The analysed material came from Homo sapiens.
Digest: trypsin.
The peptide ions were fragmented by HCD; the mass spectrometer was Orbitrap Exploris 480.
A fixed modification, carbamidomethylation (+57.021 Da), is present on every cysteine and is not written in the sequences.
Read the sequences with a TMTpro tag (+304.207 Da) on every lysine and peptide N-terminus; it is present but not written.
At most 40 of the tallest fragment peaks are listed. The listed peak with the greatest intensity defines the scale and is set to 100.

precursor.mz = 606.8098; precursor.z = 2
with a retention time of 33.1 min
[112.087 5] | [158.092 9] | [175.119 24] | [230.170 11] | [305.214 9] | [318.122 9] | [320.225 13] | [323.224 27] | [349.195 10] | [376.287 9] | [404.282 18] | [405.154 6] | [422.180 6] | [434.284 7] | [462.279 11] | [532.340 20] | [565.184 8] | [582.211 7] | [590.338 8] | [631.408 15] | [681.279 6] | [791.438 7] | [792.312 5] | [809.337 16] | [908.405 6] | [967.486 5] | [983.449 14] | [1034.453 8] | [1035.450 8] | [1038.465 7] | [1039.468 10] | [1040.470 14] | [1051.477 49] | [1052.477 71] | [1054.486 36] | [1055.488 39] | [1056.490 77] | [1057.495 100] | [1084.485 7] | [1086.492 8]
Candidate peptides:
- VQVCSCR | high
PTMs: only the fixed ones
Mass error: -2.1 ppm
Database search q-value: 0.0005
From protein: Cadherin-13 (CDH13, P55290)
Residues: 677-683
Neutral mass: 1211.605 Da
Peak labels: 112.087 (imm R-NH3), 158.092 (y1-NH3), 175.119 (y1), 305.214 (whole tag), 318.122 (y2-NH3), 376.287 (a1), 404.282 (b1), 405.154 (y3-NH3), 422.180 (y3), 532.340 (b2), 565.184 (y4-NH3), 582.211 (y4), 631.408 (b3), 681.279 (y5), 791.438 (b4), 792.312 (y6-NH3), 809.337 (y6)